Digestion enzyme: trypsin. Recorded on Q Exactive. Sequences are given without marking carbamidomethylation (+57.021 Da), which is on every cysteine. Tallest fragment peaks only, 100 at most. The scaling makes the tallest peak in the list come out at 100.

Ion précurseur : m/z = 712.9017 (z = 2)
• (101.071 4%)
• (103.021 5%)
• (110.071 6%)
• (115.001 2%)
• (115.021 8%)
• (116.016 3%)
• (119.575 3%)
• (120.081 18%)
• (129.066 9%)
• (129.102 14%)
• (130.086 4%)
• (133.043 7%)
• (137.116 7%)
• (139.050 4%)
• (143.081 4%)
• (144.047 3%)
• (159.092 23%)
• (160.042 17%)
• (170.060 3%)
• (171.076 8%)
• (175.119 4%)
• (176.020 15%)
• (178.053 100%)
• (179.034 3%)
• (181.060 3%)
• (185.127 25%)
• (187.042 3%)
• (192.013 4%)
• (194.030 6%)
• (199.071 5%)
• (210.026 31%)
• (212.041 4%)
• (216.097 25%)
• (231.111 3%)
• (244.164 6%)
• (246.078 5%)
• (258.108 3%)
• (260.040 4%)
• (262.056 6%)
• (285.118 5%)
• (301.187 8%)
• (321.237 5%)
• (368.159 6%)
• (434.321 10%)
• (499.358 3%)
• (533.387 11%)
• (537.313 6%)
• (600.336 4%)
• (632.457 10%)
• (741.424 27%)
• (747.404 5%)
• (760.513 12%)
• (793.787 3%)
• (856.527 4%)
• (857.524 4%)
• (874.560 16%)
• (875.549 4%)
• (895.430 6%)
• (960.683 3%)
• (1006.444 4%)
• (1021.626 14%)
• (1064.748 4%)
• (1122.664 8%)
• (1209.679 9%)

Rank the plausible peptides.
TNSTFNQVVLK[Label:13C(6)15N(2)]R[Label:13C(6)15N(4)]
ID confidence: very strong

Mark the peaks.
y1 185.127
b2 216.097
imm F 120.081
y7 874.560
y8 1021.626
y6 760.513
y4 533.387
y5 632.457
y3 434.321
y9 1122.664
b3-18 285.118
b2-17 199.071
y2 321.237
y7-17 857.524
imm Q 101.071

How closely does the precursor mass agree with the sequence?
The m/z calculates to 712.9024, so the error is -1.0 ppm.